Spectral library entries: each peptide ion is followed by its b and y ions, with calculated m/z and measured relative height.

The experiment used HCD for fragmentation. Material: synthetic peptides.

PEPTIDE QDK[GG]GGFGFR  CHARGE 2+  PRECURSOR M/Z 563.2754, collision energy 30
    640.320 = 100 <y6>
    379.209 = 30 <y3>
    583.299 = 30 <y5>
    441.733 = 17 <y7²⁺>
    882.458 = 17 <y7>
    175.119 = 15 <y1>
    997.485 = 9 <y8>
    486.231 = 8 <b3>
    322.187 = 7 <y2>
    244.093 = 4 <b2>
    499.246 = 3 <y8²⁺>

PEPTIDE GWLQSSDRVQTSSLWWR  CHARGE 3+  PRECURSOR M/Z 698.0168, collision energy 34
    244.108 = 100 <b2>
    804.400 = 98 <y13²⁺>
    868.429 = 86 <y14²⁺>
    924.971 = 63 <y15²⁺>
    175.119 = 27 <y1>
    659.854 = 26 <y10²⁺>
    660.362 = 25 <y4>
    760.884 = 21 <y12²⁺>
    935.473 = 15 <y7>
    547.278 = 11 <y3>
    834.426 = 11 <y6>
    357.192 = 9 <b3>
    747.394 = 9 <y5>
    1063.532 = 9 <y8>
    717.368 = 8 <y11²⁺>
    1162.600 = 8 <y9>
    361.198 = 7 <y2>
    673.328 = 4 <b12²⁺>
    930.443 = 3 <b8>

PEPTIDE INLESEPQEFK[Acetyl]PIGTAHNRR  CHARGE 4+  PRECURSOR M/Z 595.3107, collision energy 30
    511.286 = 100 <y9²⁺>
    669.873 = 48 <y11²⁺>
    734.394 = 46 <y12²⁺>
    564.969 = 38 <y14³⁺>
    596.339 = 26 <y10²⁺>
    846.950 = 23 <y14²⁺>
    228.134 = 20 <b2>
    798.424 = 10 <y13²⁺>
    954.987 = 8 <y16²⁺>
    686.336 = 7 <b6>
    406.218 = 5 <y7²⁺>
    470.261 = 4 <b4>
    1019.509 = 4 <y17²⁺>
    175.119 = 3 <y1>
    341.193 = 3 <y9³⁺>
    397.895 = 3 <y10³⁺>
    462.760 = 3 <y8²⁺>
    911.447 = 3 <b8>
    341.218 = 2 <b3>
    446.918 = 2 <y11³⁺>
    557.293 = 2 <b5>
    783.388 = 2 <b7>
    1040.490 = 2 <b9>
    1187.558 = 2 <b10>

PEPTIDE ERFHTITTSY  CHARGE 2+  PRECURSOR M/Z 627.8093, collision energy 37
    336.167 = 100 <b5²⁺>
    269.113 = 65 <y2>
    182.081 = 60 <y1>
    570.278 = 55 <b4>
    671.326 = 39 <b5>
    286.151 = 18 <b2>
    784.410 = 18 <b6>
    392.709 = 14 <b6²⁺>
    443.233 = 11 <b7²⁺>
    433.219 = 9 <b3>
    885.458 = 6 <b7>
    370.161 = 4 <y3>
    493.756 = 4 <b8²⁺>
    986.505 = 2 <b8>
    1073.537 = 2 <b9>

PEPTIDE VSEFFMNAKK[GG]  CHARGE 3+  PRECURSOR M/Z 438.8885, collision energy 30
    705.371 = 100 <y5>
    574.331 = 85 <y4>
    852.440 = 63 <y6>
    389.251 = 59 <y2>
    460.288 = 47 <y3>
    187.108 = 46 <b2>
    261.156 = 31 <y1>
    999.508 = 21 <y7>
    426.723 = 11 <y6²⁺>
    463.219 = 11 <b4>
    316.150 = 10 <b3>